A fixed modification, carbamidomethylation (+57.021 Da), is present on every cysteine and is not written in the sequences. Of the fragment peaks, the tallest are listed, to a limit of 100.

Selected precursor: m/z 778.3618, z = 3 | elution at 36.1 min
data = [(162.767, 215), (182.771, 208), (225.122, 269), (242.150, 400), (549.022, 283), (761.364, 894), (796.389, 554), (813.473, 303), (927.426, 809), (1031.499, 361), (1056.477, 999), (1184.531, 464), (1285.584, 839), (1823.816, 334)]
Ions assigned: 225.122 is b2-17, 242.150 is b2, 761.364 is b7, 796.389 is y8, 927.426 is y9, 1031.499 is b10-17, 1056.477 is y10, 1184.531 is y11, 1285.584 is y12
Sequence: LQYANGNTSVTQEMDAYASAAK (90%)
Mods: none
Intensity explained: 81%
Bond coverage: 7 of 21
Taxon: Ferrimicrobium acidiphilum
Measured neutral mass: 2332.064 Da
Peptide ends: one end was not made by the enzyme

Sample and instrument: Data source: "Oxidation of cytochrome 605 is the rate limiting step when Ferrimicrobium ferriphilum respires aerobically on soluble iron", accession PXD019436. Source organism: Ferrimicrobium acidiphilum DSM 19497. Recorded for this sample: strain: DSM 19497; material: cells. Cleavage enzyme: trypsin. Data were collected with HCD fragmentation on Orbitrap Fusion.